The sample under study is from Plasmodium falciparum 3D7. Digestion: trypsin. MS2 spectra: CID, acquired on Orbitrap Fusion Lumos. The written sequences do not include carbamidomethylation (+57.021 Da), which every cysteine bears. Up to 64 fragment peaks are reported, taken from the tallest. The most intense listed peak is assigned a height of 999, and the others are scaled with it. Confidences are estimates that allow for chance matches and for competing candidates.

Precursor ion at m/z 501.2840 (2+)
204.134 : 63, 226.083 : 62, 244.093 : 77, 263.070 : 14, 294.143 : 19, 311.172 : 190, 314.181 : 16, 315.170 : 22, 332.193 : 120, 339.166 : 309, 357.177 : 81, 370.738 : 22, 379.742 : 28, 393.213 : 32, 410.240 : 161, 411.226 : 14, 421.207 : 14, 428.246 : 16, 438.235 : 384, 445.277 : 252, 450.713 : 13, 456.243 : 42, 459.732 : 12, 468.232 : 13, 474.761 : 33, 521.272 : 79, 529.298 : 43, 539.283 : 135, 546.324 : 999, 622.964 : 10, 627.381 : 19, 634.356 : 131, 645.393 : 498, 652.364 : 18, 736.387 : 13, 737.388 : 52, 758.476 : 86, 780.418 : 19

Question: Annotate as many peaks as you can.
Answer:
204.134 → y2
332.193 → y3
445.277 → y4
546.324 → y5
645.393 → y6
758.476 → y7
379.742 → y7 2+
244.093 → b2
357.177 → b3
456.243 → b4
314.181 → y3-H2O
315.170 → y3-NH3
428.246 → y4-NH3
529.298 → y5-NH3
627.381 → y6-H2O
370.738 → y7-H2O 2+
226.083 → b2-H2O
339.166 → b3-H2O
438.235 → b4-H2O
539.283 → b5-H2O
652.364 → b6-H2O
780.418 → b7-H2O

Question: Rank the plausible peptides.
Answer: ENIVTLQGK
Probability: 99%